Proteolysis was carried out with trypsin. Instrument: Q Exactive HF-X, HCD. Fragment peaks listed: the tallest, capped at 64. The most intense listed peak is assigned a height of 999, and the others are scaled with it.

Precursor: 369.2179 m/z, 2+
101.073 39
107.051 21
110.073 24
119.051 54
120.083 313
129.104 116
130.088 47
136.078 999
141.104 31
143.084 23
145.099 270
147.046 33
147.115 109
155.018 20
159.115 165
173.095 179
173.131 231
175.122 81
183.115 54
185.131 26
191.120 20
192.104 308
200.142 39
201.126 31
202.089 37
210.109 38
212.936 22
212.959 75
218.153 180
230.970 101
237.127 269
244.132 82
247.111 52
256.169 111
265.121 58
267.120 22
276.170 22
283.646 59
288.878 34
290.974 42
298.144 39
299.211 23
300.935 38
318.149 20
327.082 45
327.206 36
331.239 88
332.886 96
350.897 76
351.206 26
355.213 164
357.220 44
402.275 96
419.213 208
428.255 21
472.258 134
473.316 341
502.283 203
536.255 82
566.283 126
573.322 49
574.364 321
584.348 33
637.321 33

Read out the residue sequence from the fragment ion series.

The precursor at m/z 369.2179 with charge 2+ has a neutral mass of 736.421 Da.

y series (read from the C-terminus; start 19.018, water plus a proton):
y1 147.115: +128.097 = K
y2 218.153: +71.038 = A
y3 331.239: +113.086 = L/I
y4 402.275: +71.036 = A
y5 473.316: +71.041 = A
y6 574.364: +101.048 = T
Last y ion to MH+: 163.06 = Y

Peptide matched to the spectrum: YTAALAK, computed mass 736.412 Da. Note that the steps do not separate L from I.

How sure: almost certain, 99%
Identified fragments: {"136.078": "imm(Y)", "473.316": "y5", "574.364": "y6", "237.127": "a2", "218.153": "y2", "129.104": "y1-H2O", "256.169": "int AAL", "147.115": "y1", "402.275": "y4", "331.239": "y3", "244.132": "int TAA", "265.121": "b2", "247.111": "b2-H2O", "130.088": "y1-NH3", "357.220": "int TAAL", "200.142": "y2-H2O", "327.206": "int AALA", "201.126": "y2-NH3", "318.149": "b3-H2O"}